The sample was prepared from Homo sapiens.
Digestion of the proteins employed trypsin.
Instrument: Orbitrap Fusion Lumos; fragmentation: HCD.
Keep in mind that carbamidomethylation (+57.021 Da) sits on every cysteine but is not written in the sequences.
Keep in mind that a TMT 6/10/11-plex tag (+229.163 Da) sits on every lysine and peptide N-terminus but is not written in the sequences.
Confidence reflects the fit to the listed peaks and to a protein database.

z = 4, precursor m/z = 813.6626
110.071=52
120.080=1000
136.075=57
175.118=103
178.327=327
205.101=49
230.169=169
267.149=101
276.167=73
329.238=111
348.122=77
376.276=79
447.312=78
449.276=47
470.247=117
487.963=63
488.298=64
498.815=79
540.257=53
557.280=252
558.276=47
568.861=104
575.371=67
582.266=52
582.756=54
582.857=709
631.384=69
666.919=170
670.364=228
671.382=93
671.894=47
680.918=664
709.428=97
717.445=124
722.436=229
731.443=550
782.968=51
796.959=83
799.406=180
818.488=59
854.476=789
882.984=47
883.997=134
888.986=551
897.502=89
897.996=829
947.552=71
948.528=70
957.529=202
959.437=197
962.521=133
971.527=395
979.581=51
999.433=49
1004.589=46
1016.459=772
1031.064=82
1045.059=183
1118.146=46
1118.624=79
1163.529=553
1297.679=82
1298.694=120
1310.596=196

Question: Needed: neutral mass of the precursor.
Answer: It is 3250.621 Da, since (m/z − 1.00728) × 4 gives that value.

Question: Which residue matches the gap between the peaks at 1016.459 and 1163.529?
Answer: Measured gap 147.070 versus residue mass 147.068: a match to phenylalanine (F).

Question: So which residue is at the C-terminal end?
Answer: Arginine, written R.

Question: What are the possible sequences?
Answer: AGGVGGLRVPAPVTMDSFFFGCELSGHTR
P(correct): 99%

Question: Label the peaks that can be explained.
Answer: 110.071 -> immonium H | 120.080 -> immonium F | 175.118 -> y1 | 230.169 -> tag ion | 276.167 -> y2 | 348.122 -> internal TMD | 449.276 -> b8++ | 470.247 -> y4 | 498.815 -> b9++ | 540.257 -> y5-NH3 | 557.280 -> y5 | 582.266 -> y10++ | 582.857 -> b11++ | 631.384 -> b12++ | 670.364 -> y6 | 680.918 -> b13++ | 722.436 -> b14-H2O++ | 731.443 -> b14++ | 796.959 -> b15++ | 799.406 -> y7 | 854.476 -> b16++ | 888.986 -> b17-H2O++ | 897.996 -> b17++ | 959.437 -> y8 | 962.521 -> b18-H2O++ | 971.527 -> b18++ | 979.581 -> b9-NH3 | 999.433 -> y9-NH3 | 1016.459 -> y9 | 1045.059 -> b19++ | 1163.529 -> y10 | 1310.596 -> y11

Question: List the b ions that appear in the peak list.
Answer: b8, b9, b11, b12, b13, b14, b15, b16, b17, b18 and b19.

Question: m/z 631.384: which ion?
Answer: Assignment for m/z 631.384: b12++, i.e. the first 12 residues (AGGVGGLRVPAP), charge 2+.

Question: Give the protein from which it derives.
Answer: Nucleoplasmin-3 (NPM3, O75607), residues 20 to 48.

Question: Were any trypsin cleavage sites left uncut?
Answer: Missed sites: 1, after R8.